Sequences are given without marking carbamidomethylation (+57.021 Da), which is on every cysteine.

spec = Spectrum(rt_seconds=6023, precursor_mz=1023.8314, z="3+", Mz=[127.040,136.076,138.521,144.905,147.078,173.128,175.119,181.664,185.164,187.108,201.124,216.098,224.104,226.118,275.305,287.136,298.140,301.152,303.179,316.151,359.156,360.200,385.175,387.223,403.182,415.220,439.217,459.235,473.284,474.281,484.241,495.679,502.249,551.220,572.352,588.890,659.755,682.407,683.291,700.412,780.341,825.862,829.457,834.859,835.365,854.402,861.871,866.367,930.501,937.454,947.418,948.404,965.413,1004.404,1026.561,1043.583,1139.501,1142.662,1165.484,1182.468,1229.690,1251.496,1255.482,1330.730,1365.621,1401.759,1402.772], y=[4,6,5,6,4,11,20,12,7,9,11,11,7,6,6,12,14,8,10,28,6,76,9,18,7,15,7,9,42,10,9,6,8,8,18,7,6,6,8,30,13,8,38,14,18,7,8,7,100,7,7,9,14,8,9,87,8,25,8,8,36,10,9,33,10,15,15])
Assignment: VTDVSYDGQGCSISQAATSVLTEQVIGQR - near certain, 99%
Formula: C127H209N37O49S | Mass error: +0.1 ppm | Share of listed intensity explained: 75% | Cleavages seen: 20 of 28 | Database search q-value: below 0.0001 | Source protein: Possible nitrogen fixation related protein (Rv1465, O53156) | Taxon: Mycobacterium tuberculosis | Observed mass: 3068.472 Da
Fragment ions: imm. Y = 136.08 | a2 = 173.13 | y1 = 175.12 | int(VS) = 187.11 | b2 = 201.12 | int(SQ) = 216.10 | int(SQA) = 287.14 | b3-H2O = 298.14 | y2 = 303.18 | b3 = 316.15 | int(TEQ) = 359.16 | y3 = 360.20 | a4 = 387.22 | int(TDVS) = 403.18 | b4 = 415.22 | y4 = 473.28 | b5-H2O = 484.24 | b5 = 502.25 | y5 = 572.35 | y6 = 700.41 | b7 = 780.34 | y7 = 829.46 | y8 = 930.50 | b9-H2O = 947.42 | b9-NH3 = 948.40 | b9 = 965.41 | y9-NH3 = 1026.56 | y9 = 1043.58 | y10 = 1142.66 | b11 = 1182.47 | y11 = 1229.69 | b12-H2O = 1251.50 | y12 = 1330.73 | y13 = 1401.76 | y13 M+1 = 1402.77

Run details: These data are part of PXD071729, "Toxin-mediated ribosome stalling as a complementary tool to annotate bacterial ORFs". Sample: Mycobacterium tuberculosis H37Rv. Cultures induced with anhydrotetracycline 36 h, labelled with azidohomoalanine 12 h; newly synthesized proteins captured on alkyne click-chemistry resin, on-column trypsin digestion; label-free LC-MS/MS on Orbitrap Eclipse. For digestion, trypsin was used. Measured on Orbitrap Eclipse.